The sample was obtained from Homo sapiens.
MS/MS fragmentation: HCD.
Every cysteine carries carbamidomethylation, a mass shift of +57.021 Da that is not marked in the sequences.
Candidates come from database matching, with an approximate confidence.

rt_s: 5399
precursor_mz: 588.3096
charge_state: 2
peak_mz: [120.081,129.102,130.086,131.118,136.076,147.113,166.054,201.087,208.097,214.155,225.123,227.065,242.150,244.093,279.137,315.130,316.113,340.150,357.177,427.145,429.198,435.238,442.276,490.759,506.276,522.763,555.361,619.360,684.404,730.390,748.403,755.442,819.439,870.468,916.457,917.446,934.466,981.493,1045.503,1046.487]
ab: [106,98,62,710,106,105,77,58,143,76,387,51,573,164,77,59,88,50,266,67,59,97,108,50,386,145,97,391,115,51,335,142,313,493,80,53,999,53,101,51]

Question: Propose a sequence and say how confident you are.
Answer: LQDAEIARLM[+15.9949] (prob. 0.99)

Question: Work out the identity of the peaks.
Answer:
| m/z | ion |
|---|---|
| 934.466 | y8 |
| 242.150 | b2 |
| 870.468 | y8-CH4SO |
| 619.360 | y5 |
| 225.123 | b2-NH3 |
| 506.276 | y4 |
| 748.403 | y6 |
| 819.439 | y7 |
| 357.177 | b3 |
| 244.093 | internal QD |
| 522.763 | y9-H2O++ |
| 755.442 | y7-CH4SO |
| 684.404 | y6-CH4SO |
| 442.276 | y4-CH4SO |
| 1045.503 | y9-NH3 |
| 555.361 | y5-CH4SO |
| 435.238 | y3 |
| 316.113 | internal DAE |
| 916.457 | y8-H2O |
| 166.054 | y1 |
| 279.137 | y2 |
| 214.155 | a2 |
| 315.130 | internal QDA |
| 429.198 | internal DAEI |
| 201.087 | internal AE |
| 917.446 | y8-NH3 |
| 730.390 | y6-H2O |
| 340.150 | b3-NH3 |

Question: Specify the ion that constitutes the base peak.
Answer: The m/z 934.466 peak is y8, meaning the last 8 residues (DAEIARLM), charge 1+.

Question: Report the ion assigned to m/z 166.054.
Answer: At m/z 166.054 the ion is y1, which denotes the last residue (M), charge 1+.

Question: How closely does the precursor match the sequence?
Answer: Against the calculated m/z of 588.3081, the error is +2.6 ppm.

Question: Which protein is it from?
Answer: Protein S100-A6 (S100A6, P06703), residues 48 to 57.